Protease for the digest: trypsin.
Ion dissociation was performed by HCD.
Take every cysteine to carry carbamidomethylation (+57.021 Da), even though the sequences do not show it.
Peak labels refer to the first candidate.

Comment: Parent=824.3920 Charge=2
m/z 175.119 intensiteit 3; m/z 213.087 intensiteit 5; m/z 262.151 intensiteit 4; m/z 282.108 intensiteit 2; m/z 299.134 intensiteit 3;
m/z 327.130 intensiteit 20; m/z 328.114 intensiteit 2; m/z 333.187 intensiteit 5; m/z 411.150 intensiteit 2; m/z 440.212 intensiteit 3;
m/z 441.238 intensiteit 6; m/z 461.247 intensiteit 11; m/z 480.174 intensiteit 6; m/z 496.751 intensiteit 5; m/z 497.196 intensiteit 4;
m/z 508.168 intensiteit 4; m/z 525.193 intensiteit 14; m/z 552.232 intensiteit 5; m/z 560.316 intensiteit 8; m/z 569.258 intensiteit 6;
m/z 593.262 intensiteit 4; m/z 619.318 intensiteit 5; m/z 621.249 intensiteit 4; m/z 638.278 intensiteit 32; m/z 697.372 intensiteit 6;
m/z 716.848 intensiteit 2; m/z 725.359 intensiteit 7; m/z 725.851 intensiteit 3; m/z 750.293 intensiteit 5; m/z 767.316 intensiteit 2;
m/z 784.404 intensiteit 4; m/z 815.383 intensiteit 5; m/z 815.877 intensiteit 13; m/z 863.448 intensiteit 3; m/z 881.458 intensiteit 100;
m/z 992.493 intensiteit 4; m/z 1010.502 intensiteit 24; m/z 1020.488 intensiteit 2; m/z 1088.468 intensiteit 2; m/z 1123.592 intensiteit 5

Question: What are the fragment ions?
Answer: 175.119: y1, 213.087: int. PD, 262.151: y2, 327.130: int. PDN, 333.187: y3, 411.150: b4, 440.212: int. PDNL, 441.238: y8 2+, 461.247: y4, 496.751: y9-H2O 2+, 497.196: a5, 508.168: b5-NH3, 525.193: b5, 560.316: y5, 569.258: int. PDNLE, 619.318: y11 2+, 621.249: b6-NH3, 638.278: b6, 697.372: y6, 716.848: y13-NH3 2+, 725.359: y13 2+, 750.293: b7-NH3, 767.316: b7, 784.404: y7, 815.383: p-H2O 2+, 815.877: p-NH3 2+, 863.448: y8-H2O, 881.458: y8, 992.493: y9-H2O, 1010.502: y9, 1088.468: b10, 1123.592: y10

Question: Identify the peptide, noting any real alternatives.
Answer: (-17.03)-QSPDNLEPSHVQASR (very strong, 99%)

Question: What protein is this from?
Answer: Fibroblast growth factor 3 (FGF3, P11487), residues 215 to 229.

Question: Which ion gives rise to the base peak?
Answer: mz=881.458; ion=y8; description=the last 8 residues (PSHVQASR), charge 1+

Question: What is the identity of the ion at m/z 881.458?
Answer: m/z 881.458 is labelled y8, which refers to the last 8 residues (PSHVQASR), charge 1+.